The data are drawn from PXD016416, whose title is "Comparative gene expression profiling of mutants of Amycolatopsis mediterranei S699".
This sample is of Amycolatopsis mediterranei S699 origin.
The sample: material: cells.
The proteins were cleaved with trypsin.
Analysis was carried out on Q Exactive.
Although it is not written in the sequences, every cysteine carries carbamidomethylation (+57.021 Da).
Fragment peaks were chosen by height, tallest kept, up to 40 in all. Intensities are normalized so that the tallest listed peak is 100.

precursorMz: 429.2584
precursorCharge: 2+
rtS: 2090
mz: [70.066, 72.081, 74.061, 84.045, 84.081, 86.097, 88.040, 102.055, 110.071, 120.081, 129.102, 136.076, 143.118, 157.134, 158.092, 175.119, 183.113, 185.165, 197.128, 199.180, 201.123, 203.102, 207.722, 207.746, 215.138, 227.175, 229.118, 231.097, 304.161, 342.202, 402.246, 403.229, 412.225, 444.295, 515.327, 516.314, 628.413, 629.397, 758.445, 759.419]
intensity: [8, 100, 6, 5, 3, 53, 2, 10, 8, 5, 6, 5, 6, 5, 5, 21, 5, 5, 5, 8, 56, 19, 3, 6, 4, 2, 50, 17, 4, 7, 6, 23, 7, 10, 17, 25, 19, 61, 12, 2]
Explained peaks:
72.08,immonium V
84.05,immonium E-H2O
86.10,immonium L/I
102.06,immonium E
158.09,y1-NH3
175.12,y1
199.18,LI-CO internal
201.12,a2
227.18,LI internal
229.12,b2
304.16,y2
342.20,b3
403.23,y3
516.31,y4
629.40,y5
758.45,y6
Best hit: VELIVER
P(correct): 0.99
Mods: none
Molecular formula: C38H68N10O12
Theoretical neutral mass: 856.5018 Da
Mass error: +0.5 ppm
Share of listed intensity explained: 71%
Cleavages seen: 6 of 6
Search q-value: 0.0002
Protein match: histidine kinase (RAM_40970, A0A9R0UD87)
Protein positions: 426-432
Precursor neutral mass: 856.502 Da
Stretches of unproven order: none